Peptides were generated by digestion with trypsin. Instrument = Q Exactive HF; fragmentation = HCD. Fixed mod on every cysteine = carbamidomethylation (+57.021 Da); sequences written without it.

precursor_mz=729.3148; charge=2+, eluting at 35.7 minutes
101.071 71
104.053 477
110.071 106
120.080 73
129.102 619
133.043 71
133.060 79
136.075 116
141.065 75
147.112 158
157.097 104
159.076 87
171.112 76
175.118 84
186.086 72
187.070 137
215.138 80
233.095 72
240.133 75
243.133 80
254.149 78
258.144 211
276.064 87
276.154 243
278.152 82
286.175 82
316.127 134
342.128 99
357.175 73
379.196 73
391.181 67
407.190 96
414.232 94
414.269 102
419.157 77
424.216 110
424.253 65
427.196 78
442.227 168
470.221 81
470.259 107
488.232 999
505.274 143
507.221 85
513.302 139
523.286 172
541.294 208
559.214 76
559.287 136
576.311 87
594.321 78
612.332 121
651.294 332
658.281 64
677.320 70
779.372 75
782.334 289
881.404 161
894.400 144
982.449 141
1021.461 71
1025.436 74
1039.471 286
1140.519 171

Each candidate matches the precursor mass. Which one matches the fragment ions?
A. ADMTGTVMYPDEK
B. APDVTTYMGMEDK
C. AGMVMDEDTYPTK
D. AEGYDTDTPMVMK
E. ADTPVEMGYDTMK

ADMTGTVMYPDEK, labeled A.

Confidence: very high, 99%
Marked peaks:
M immonium: 104.053
y1-H2O: 129.102
Y immonium: 136.075
y1: 147.112
a2: 159.076
b2: 187.070
MT internal: 233.095
y2-H2O: 258.144
y2: 276.154
PDE internal: 342.128
y3: 391.181
b4: 419.157
y4-H2O: 470.221
y4: 488.232
b6-H2O: 559.214
y5: 651.294
b7-H2O: 658.281
y6: 782.334
y7: 881.404
y8: 982.449
y9-H2O: 1021.461
y9: 1039.471
y10: 1140.519